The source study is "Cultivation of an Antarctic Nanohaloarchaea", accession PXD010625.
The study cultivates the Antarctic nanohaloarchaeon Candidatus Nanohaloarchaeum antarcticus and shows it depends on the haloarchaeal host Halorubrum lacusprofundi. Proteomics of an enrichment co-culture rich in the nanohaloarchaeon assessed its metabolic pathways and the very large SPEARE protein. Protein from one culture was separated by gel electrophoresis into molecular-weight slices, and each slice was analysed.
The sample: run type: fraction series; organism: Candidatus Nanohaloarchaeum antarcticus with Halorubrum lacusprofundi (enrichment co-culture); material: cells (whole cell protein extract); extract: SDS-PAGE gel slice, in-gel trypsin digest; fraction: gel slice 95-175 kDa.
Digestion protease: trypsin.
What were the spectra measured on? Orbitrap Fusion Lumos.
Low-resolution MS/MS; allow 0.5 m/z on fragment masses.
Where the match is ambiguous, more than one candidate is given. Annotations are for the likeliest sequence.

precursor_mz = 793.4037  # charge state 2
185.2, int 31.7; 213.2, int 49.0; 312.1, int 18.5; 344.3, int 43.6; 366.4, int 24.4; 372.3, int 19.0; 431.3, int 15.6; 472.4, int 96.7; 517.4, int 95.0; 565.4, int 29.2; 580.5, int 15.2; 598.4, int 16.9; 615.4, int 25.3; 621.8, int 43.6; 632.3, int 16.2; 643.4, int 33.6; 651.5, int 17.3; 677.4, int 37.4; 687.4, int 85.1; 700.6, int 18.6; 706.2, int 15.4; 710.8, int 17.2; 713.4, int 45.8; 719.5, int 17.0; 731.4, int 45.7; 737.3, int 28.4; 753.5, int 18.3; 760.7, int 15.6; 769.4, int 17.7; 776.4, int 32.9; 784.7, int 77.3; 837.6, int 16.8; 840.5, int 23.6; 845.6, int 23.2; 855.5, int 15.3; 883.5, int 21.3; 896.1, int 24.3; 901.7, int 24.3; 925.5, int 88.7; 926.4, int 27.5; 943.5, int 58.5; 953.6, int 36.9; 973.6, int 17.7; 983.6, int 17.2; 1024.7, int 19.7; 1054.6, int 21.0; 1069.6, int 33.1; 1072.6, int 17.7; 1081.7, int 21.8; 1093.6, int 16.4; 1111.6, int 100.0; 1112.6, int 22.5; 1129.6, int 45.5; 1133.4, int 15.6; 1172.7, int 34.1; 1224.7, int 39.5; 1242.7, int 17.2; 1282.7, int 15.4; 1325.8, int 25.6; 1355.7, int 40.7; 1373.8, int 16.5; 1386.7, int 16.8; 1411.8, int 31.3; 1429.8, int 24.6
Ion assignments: 517.4 y4 | 632.3 y5 +D | 731.4 y6 +V | 943.5 y8 +PD | 472.4 y8++ | 1072.6 y9 +Q(+0.98) | 1129.6 y10 +G | 565.4 y10++ | 1242.7 y11 +I | 621.8 y11++ | 1373.8 y12 +M | 687.4 y12++ | 213.2 b2 +LV | 344.3 b3 +M | 643.4 b6 +IGQ(+0.98) | 855.5 b8 +PD | 1069.6 b10 +VD | 1282.7 b12 +GR | 1411.8 b13 +E | 713.4 y6-H2O | 1054.6 y9-H2O | 837.6 b8-H2O | 185.2 a2 | 615.4 a6 or y5-NH3 | 784.7 precursor-H2O++
Sequences that fit:
#1 LVMIGQ(+0.98)PDVDGRER | 95%
PTMs: deamidation on Q6
Theoretical neutral mass: 1584.7930 Da
Cleavages seen: 10 of 13
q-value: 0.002